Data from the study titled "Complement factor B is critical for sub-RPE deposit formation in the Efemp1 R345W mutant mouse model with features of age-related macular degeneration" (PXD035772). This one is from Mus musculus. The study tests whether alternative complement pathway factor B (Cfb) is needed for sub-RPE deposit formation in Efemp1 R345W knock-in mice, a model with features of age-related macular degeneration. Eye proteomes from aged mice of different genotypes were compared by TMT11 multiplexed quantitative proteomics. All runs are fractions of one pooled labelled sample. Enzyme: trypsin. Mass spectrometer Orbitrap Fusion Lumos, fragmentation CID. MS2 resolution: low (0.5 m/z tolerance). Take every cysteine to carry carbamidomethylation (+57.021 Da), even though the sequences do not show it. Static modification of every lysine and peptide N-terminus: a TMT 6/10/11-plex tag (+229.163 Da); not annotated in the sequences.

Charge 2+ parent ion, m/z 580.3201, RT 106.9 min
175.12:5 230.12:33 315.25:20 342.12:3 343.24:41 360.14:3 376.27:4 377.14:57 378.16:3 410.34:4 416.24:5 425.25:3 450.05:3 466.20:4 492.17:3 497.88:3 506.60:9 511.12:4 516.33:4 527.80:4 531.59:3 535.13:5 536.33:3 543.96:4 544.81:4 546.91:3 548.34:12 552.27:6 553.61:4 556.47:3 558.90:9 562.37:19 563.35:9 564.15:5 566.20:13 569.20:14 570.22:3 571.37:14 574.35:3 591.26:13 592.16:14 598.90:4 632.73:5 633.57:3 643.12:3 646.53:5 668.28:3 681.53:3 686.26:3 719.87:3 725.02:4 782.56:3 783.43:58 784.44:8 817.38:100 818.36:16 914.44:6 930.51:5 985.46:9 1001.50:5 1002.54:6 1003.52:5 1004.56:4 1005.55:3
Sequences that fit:
  IPEVDMAR (prob. 99%)
Modified residues: only the fixed ones
Mass error: -1.2 ppm
Backbone bonds with an ion: 6 of 7
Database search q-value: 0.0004
Protein match: Prosaposin (Psap, Q61207)
Taxon: Mus musculus
Observed mass: 1158.626 Da
Peak labels:
- y1, 175.12
- y3, 377.14
- y4, 492.17
- y5, 591.26
- y7, 817.38
- b1, 343.24
- b3, 569.20
- b5, 783.43
- b6, 914.44
- b7, 985.46
- y3-17, 360.14
- a1, 315.25
- prec-18(2+), 571.37
- y3 isotope, 378.16
- b3 isotope, 570.22
- b5 isotope, 784.44
- y7 isotope, 818.36